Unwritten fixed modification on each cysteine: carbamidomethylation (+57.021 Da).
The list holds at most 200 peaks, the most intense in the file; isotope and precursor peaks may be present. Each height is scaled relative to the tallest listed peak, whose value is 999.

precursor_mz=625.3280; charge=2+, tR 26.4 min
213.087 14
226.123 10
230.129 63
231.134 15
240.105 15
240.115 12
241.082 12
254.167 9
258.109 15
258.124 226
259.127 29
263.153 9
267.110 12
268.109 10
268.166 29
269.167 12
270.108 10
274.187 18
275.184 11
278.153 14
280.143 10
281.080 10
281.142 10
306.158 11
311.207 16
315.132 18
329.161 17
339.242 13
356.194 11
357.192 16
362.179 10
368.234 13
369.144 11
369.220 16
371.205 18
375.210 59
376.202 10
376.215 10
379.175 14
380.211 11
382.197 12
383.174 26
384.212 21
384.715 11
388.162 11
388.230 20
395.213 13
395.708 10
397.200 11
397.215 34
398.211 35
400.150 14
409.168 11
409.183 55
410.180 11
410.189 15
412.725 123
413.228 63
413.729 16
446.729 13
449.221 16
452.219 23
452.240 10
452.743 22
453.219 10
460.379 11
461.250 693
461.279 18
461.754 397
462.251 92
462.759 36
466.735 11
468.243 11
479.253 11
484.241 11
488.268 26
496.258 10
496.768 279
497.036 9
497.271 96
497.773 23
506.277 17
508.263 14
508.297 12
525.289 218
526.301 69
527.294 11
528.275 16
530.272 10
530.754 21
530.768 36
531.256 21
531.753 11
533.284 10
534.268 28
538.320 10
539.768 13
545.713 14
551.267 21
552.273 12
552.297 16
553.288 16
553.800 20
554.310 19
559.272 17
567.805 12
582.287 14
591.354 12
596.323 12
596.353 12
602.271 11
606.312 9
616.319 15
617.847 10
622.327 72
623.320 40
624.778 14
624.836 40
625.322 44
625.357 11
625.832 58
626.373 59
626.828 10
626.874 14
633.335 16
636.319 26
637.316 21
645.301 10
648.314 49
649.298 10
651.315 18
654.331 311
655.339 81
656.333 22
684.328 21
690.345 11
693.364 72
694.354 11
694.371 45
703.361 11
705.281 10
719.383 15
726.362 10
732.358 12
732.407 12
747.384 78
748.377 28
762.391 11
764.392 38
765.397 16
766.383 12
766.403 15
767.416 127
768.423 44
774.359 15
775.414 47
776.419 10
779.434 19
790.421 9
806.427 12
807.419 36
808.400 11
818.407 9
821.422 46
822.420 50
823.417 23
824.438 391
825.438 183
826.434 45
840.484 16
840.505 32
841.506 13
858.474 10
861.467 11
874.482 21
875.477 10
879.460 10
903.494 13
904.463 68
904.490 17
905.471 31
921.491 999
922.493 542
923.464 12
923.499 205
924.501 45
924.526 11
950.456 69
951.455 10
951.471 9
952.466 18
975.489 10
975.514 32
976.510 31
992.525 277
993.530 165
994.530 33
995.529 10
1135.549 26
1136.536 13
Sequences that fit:
- AWAPGIEHNVR, 99%
Modified residues: none
Elemental formula: C56H84N18O15
Theoretical neutral mass: 1248.6364 Da
Intensity explained: 69%
Backbone bonds with an ion: 8 of 10
Residues whose order the peaks leave open: A1-W2, V10-R11
Ion assignments: 230.129 is a2; 231.134 is a2+i; 240.115 is b2-18; 258.124 is b2; 259.127 is b2+i; 267.110 is EH internal; 268.166 is PGI internal; 269.167 is PGI internal+i; 274.187 is y2; 329.161 is b3; 371.205 is y3-17; 375.210 is y6-18(2+); 384.212 is y6(2+); 384.715 is y6(2+)+i; 388.230 is y3; 412.725 is y7(2+); 413.228 is y7(2+)+i; 413.729 is y7(2+)+2i; 452.240 is y8-18(2+); 461.250 is y8(2+); 461.754 is y8(2+)+i; 462.251 is y8(2+)+2i; 496.768 is y9(2+); 497.271 is y9(2+)+i; 497.773 is y9(2+)+2i; 508.263 is y4-17; 525.289 is y4; 534.268 is PGIEH internal; 596.323 is b6; 616.319 is precursor-18(2+); 625.322 is precursor(2+); 636.319 is y5-18; 648.314 is PGIEHN internal; 654.331 is y5; 655.339 is y5+i; 767.416 is y6; 768.423 is y6+i; 806.427 is y7-18; 807.419 is y7-17; 824.438 is y7; 825.438 is y7+i; 904.463 is y8-17; 905.471 is y8-17+i; 921.491 is y8; 922.493 is y8+i; 923.499 is y8+2i; 924.501 is y8+3i; 992.525 is y9; 993.530 is y9+i; 994.530 is y9+2i; 995.529 is y9+3i
Likely also present: LGQEGAAAVASM(+15.99)K [z=2] - 452.219 is y4; 622.327 is y6; 693.364 is y7; 821.422 is y9; 950.456 is y10; 1135.549 is y12

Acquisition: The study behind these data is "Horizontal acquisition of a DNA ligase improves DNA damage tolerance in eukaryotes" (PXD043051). This one is from Adineta vaga. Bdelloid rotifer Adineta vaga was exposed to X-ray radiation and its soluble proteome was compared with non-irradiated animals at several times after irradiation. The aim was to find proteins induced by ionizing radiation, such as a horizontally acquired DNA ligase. Sample conditions: material: whole animal soluble protein extract. Protein cleavage by trypsin. Data were collected on timsTOF Pro.